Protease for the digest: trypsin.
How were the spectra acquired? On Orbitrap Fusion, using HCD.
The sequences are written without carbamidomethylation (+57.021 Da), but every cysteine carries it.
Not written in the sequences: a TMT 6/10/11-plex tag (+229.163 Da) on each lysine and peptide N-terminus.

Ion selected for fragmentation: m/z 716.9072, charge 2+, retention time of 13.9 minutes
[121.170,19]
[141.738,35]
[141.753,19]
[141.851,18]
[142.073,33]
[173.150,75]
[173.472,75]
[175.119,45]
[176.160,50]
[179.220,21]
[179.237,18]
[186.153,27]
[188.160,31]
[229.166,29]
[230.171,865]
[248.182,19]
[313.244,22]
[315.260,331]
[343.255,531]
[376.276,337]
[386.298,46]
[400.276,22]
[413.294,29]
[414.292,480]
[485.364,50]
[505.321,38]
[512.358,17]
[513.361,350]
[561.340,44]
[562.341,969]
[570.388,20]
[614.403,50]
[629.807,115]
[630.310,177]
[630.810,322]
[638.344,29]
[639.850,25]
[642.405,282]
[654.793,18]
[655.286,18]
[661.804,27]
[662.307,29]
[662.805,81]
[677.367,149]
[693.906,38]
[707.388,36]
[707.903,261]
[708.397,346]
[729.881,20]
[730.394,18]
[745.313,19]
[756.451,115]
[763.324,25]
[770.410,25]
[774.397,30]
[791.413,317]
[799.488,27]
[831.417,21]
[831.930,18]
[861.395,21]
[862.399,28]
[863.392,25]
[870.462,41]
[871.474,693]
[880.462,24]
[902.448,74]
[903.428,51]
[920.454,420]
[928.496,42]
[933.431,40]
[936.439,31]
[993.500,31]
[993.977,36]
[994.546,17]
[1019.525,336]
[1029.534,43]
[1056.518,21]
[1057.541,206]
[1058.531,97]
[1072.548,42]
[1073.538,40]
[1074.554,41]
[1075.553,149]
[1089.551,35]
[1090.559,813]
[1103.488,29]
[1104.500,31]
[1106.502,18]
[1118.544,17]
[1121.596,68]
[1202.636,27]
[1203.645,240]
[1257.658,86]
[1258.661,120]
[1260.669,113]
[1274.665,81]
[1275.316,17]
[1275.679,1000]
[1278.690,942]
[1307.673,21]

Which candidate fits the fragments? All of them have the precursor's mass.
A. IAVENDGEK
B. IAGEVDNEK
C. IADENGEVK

A, which is IAVENDGEK.

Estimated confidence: confident, 99%
Explained peaks: 230.171: cleaved tag; 315.260: a1; 343.255: b1; 376.276: y1; 386.298: a2; 414.292: b2; 485.364: a3; 505.321: y2; 513.361: b3; 562.341: y3; 642.405: b4; 677.367: y4; 707.903: precursor-H2O²⁺; 708.397: precursor-NH3²⁺; 756.451: b5; 791.413: y5; 871.474: b6; 902.448: y6-H2O; 903.428: y6-NH3; 920.454: y6; 928.496: b7; 1019.525: y7; 1057.541: b8; 1072.548: y8-H2O; 1073.538: y8-NH3; 1090.559: y8